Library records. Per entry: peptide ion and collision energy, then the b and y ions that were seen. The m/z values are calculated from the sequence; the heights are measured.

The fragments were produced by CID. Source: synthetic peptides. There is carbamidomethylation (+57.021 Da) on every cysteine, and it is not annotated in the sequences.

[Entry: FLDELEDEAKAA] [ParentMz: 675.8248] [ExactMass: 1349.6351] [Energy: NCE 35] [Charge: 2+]
# m/z (Th)	Rel. Int.	assignment
1261.595	1	b11+
1203.574	2	y11+
1190.558	50	b10+
1090.490	45	y10+
1062.463	65	b9+
991.425	14	b8+
975.463	14	y9+
862.383	9	b7+
846.420	19	y8+
747.356	22	b6+
733.336	34	y7+
631.301	100	b11++
618.313	23	b5+
604.294	29	y6+
602.291	4	y11++
595.782	34	b10++
545.749	2	y10++
505.229	13	b4+
489.267	9	y5+
488.235	3	y9++
376.187	13	b3+
367.172	1	y7++
360.224	10	y4+
289.187	17	y3+
261.160	12	b2+
//

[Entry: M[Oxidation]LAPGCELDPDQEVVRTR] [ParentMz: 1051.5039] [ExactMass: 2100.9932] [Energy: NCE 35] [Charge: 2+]
# m/z (Th)	Rel. Int.	assignment
1927.889	1	b17+
1826.841	1	b16+
1770.844	1	y15+
1673.791	1	y14+
1670.740	1	b15+
1571.672	1	b14+
1472.603	1	b13+
1456.739	1	y12+
1343.561	1	b12+
1327.696	1	y11+
1215.502	6	b11+
1214.612	1	y10+
1100.475	12	b10+
1099.585	100	y9+
1003.422	30	b9+
1002.533	1	y8+
977.986	2	y17++
964.448	1	b17++
921.444	2	y16++
913.924	1	b16++
888.395	5	b8+
887.506	23	y7+
885.926	5	y15++
837.399	1	y14++
808.888	1	y13++
775.311	1	b7+
759.447	1	y6+
664.352	1	y11++
646.269	1	b6+
630.405	2	y5+
607.810	1	y10++
550.296	4	y9++
531.336	1	y4+
486.238	1	b5+
432.268	1	y3+
429.217	1	b4+
332.164	1	b3+
//

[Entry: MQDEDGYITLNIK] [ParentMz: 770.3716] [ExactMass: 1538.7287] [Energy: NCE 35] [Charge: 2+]
# m/z (Th)	Rel. Int.	assignment
1408.695	2	y12+
1393.630	18	b12+
1280.637	100	y11+
1280.546	100	b11+
1166.503	16	b10+
1165.610	19	y10+
1053.419	14	b9+
1036.567	39	y9+
952.372	28	b8+
921.540	49	y8+
864.519	12	y7+
839.288	14	b7+
704.851	16	y12++
701.456	50	y6+
676.224	6	b6+
619.203	25	b5+
588.372	69	y5+
583.309	2	y10++
518.787	1	y9++
504.176	6	b4+
487.324	23	y4+
375.133	11	b3+
374.240	19	y3+
351.231	1	y6++
260.197	20	y2+
260.106	20	b2+
//

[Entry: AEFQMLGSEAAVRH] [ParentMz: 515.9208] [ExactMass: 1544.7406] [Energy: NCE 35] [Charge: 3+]
# m/z (Th)	Rel. Int.	assignment
1234.577	1	b12+
1135.509	1	b11+
1070.541	1	y10+
1064.472	1	b10+
993.435	1	b9+
939.501	1	y9+
864.392	1	b8+
826.417	1	y8+
777.360	1	b7+
769.395	1	y7+
737.859	6	y13++
720.339	2	b6+
695.843	3	b13++
682.363	1	y6+
673.338	100	y12++
607.254	2	b5+
599.803	15	y11++
553.320	1	y5+
535.774	14	y10++
482.283	2	y4+
476.214	2	b4+
470.254	7	y9++
413.712	9	y8++
411.246	2	y3+
385.201	1	y7++
348.155	3	b3+
341.685	1	y6++
312.178	1	y2+
277.164	1	y5++
241.645	1	y4++
206.127	1	y3++
201.087	13	b2+
156.077	2	y1+
//

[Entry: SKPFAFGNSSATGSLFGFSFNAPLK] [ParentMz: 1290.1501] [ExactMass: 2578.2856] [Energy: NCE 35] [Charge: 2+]
# m/z (Th)	Rel. Int.	assignment
1901.939	72	y19+
1890.902	8	b19+
1844.918	21	y18+
1803.870	35	b18+
1730.875	43	y17+
1656.802	14	b17+
1643.843	51	y16+
1599.780	44	b16+
1556.811	48	y15+
1485.774	65	y14+
1452.712	35	b15+
1384.726	83	y13+
1339.628	13	b14+
1327.704	24	y12+
1252.596	15	b13+
1240.672	36	y11+
1217.097	5	b24++
1195.574	34	b12+
1134.060	4	y22++
1127.588	83	y10+
1112.029	9	b22++
1094.526	31	b11+
1076.510	10	b21++
1060.526	9	y21++
1025.007	7	y20++
1023.489	14	b10+
1019.489	2	b20++
980.520	100	y9+
951.473	1	y19++
945.955	4	b19++
936.457	12	b9+
923.499	18	y8+
902.439	2	b18++
849.425	10	b8+
828.904	1	b17++
800.394	1	b16++
778.909	1	y15++
776.430	67	y7+
743.390	1	y14++
735.382	4	b7+
692.867	1	y13++
689.398	16	y6+
678.361	12	b6+
670.318	1	b14++
664.356	1	y12++
598.291	1	b12++
542.330	15	y5+
531.293	8	b5+
460.255	1	b4+
428.287	13	y4+
357.250	2	y3+
//

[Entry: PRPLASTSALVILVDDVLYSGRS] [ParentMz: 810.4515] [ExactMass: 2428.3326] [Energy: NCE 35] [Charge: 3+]
# m/z (Th)	Rel. Int.	assignment
1648.927	1	b16+
1418.873	4	b14+
1336.711	2	y12+
1319.805	1	b13+
1223.627	6	y11+
1206.720	2	b12+
1166.647	1	y22++
1162.652	2	b22++
1110.543	13	y10+
1093.636	3	b11+
1088.597	1	y21++
1084.602	1	b21++
1012.575	72	b19++
1011.474	16	y9+
994.568	9	b10+
983.528	3	y19++
931.043	100	b18++
904.494	2	y17++
896.447	16	y8+
881.484	10	b9+
874.501	36	b17++
853.970	1	y16++
824.967	12	b16++
781.420	10	y7+
774.935	19	y14++
767.454	36	b15++
723.415	6	b7+
718.393	4	y13++
709.940	41	b14++
682.352	21	y6+
660.406	47	b13++
622.367	5	b6+
612.317	5	y11++
603.864	15	b12++
569.268	68	y5+
547.322	14	b11++
535.335	2	b5+
506.241	1	y9++
497.788	8	b10++
464.298	24	b4+
441.246	3	b9++
406.204	21	y4+
405.727	1	b8++
391.214	1	y7++
351.214	1	b3+
319.172	13	y3+
268.171	1	b5++
262.151	1	y2+
254.161	1	b2+
//

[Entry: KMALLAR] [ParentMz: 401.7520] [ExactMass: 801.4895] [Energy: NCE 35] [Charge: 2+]
# m/z (Th)	Rel. Int.	assignment
674.402	100	y6+
628.385	2	b6+
557.348	2	b5+
543.361	78	y5+
472.324	12	y4+
444.264	2	b4+
359.240	9	y3+
337.705	1	y6++
331.180	2	b3+
279.178	1	b5++
272.184	1	y5++
260.143	5	b2+
246.156	4	y2+
236.666	1	y4++
175.119	4	y1+
//

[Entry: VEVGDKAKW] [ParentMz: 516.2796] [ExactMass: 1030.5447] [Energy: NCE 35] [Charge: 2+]
# m/z (Th)	Rel. Int.	assignment
932.484	4	y8+
827.462	45	b8+
803.441	84	y7+
704.373	50	y6+
699.367	12	b7+
647.351	6	y5+
628.330	4	b6+
532.324	15	y4+
500.235	16	b5+
466.745	24	y8++
414.235	8	b8++
404.229	7	y3+
402.224	100	y7++
385.208	2	b4+
352.690	2	y6++
350.187	1	b7++
333.192	6	y2+
328.187	8	b3+
324.179	1	y5++
229.118	56	b2+
205.097	19	y1+
//

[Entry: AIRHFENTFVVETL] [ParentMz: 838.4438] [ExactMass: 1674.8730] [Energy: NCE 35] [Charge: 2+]
# m/z (Th)	Rel. Int.	assignment
1443.738	2	b12+
1335.658	2	y11+
1314.695	20	b11+
1215.627	32	b10+
1198.599	1	y10+
1116.558	12	b9+
1051.531	1	y9+
969.490	6	b8+
922.488	1	y8+
868.442	3	b7+
808.445	5	y7+
772.896	77	b13++
754.399	6	b6+
746.383	1	y12++
722.373	100	b12++
707.397	7	y6+
668.333	1	y11++
657.851	52	b11++
625.357	4	b5+
608.317	28	b10++
560.329	4	y5+
558.783	10	b9++
485.249	4	b8++
478.288	2	b4+
461.261	4	y4+
434.725	1	b7++
362.192	3	y3+
341.230	2	b3+
//

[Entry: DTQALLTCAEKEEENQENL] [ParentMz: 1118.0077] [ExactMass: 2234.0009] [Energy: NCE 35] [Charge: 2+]
# m/z (Th)	Rel. Int.	assignment
1989.871	2	b17+
1890.875	1	y16+
1860.828	12	b16+
1819.838	2	y15+
1732.769	16	b15+
1706.754	5	y14+
1618.726	42	b14+
1593.670	14	y13+
1492.622	12	y12+
1489.684	29	b13+
1360.641	19	b12+
1332.591	7	y11+
1261.554	8	y10+
1231.599	11	b11+
1132.512	12	y9+
1103.504	17	b10+
1060.494	3	y18++
1052.460	60	b18++
1009.970	2	y17++
1004.417	12	y8+
995.439	100	b17++
974.461	10	b9+
945.941	2	y16++
930.918	43	b16++
903.424	6	b8+
875.374	10	y7+
866.888	10	b15++
853.881	1	y14++
746.332	10	y6+
745.346	5	b13++
743.393	8	b7+
680.824	1	b12++
642.346	10	b6+
631.281	1	y10++
617.289	14	y5+
616.303	2	b11++
529.262	4	b5+
503.246	7	y4+
416.178	4	b4+
375.187	4	y3+
345.140	1	b3+
//

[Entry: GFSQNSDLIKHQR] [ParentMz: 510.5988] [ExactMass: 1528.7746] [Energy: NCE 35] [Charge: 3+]
# m/z (Th)	Rel. Int.	assignment
1090.553	1	b10+
962.458	1	b9+
909.526	1	y7+
849.374	1	b8+
794.500	1	y6+
736.290	1	b7+
681.415	1	y5+
678.339	1	b12++
663.350	100	y11++
621.263	1	b6+
619.834	14	y10++
614.309	1	b11++
568.331	1	y4+
555.804	10	y9++
545.780	1	b10++
534.231	1	b5+
455.267	1	y7++
440.236	3	y3+
420.188	1	b4+
397.753	4	y6++
341.211	1	y5++
303.178	1	y2+
292.129	3	b3+
284.669	1	y4++
220.622	1	y3++
205.097	7	b2+
175.119	1	y1+
152.092	1	y2++
//

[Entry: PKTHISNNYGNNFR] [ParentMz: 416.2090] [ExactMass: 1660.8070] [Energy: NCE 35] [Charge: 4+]
# m/z (Th)	Rel. Int.	assignment
770.358	1	y6+
744.355	1	b13++
668.313	2	y11++
664.378	1	b6+
613.799	7	b11++
607.295	67	y5+
577.346	1	b5+
556.778	17	b10++
550.273	31	y4+
528.267	21	b9++
499.726	3	y8++
496.572	2	b13+++
464.262	12	b4+
447.550	77	b12+++
446.735	100	b8++
436.230	18	y3+
389.714	1	b7++
385.683	10	y6++
371.521	56	b10+++
352.514	52	b9+++
327.203	2	b3+
322.187	9	y2+
304.151	9	y5++
298.159	4	b8+++
289.176	1	b5++
275.640	9	y4++
232.634	1	b4++
226.155	2	b2+
222.131	1	b6+++
218.619	2	y3++
175.119	5	y1+
//